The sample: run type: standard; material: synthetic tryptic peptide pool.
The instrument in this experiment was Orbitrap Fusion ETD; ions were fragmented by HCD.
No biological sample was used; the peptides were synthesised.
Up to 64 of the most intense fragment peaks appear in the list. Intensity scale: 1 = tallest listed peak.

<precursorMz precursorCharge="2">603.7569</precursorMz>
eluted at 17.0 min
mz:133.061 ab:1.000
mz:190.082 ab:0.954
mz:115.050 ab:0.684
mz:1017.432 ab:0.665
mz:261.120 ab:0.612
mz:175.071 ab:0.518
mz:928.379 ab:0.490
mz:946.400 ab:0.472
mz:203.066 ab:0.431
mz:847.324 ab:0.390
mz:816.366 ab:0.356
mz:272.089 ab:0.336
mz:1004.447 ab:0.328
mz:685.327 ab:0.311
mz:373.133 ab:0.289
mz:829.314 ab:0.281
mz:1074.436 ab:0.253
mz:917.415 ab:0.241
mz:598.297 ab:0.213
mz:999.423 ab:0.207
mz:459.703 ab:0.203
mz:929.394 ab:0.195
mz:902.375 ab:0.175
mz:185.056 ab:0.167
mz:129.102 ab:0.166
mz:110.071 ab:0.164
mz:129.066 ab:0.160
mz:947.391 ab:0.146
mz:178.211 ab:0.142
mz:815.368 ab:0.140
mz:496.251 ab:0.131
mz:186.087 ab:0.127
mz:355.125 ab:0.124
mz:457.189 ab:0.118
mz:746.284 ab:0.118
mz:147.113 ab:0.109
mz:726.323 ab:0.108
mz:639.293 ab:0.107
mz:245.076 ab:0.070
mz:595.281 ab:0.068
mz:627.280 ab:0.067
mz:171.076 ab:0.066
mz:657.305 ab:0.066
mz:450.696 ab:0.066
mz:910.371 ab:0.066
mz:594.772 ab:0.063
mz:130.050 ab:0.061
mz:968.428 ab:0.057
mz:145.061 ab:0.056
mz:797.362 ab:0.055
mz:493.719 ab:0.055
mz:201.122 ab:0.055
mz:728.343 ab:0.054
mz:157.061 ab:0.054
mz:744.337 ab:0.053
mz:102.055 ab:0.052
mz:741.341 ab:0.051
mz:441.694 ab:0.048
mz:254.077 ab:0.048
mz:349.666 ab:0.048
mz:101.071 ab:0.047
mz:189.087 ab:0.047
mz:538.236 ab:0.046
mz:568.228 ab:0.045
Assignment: DSSTMSHTVAGGG (very strong)
Calculated monoisotopic mass: 1205.4983 Da; Precursor mass error: +0.8 ppm; Cleavages seen: 10 of 12; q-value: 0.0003; Precursor neutral mass: 1205.499 Da; Order not fixed by the main ion series: D1-S2
Identified fragments: int. AG-CO 101.071 | imm(H) 110.071 | y(2)-H2O 115.050 | int. AG 129.066 | y(2) 133.061 | int. ST-H2O 171.076 | a(2) 175.071 | b(2)-H2O 185.056 | int. AGG 186.087 | int. ST 189.087 | y(3) 190.082 | int. TV 201.122 | b(2) 203.066 | y(4) 261.120 | b(3)-H2O 272.089 | b(4)-H2O 373.133 | int. TMSH 457.189 | y(11)-H2O²⁺ 493.719 | y(7) 598.297 | y(8) 685.327 | b(7) 746.284 | y(9) 816.366 | b(8)-H2O 829.314 | b(8) 847.324 | y(10) 917.415 | b(9)-H2O 928.379 | b(9)-H2O 13C 929.394 | b(9) 946.400 | b(9) 13C 947.391 | b(10)-H2O 999.423 | y(11) 1004.447 | b(10) 1017.432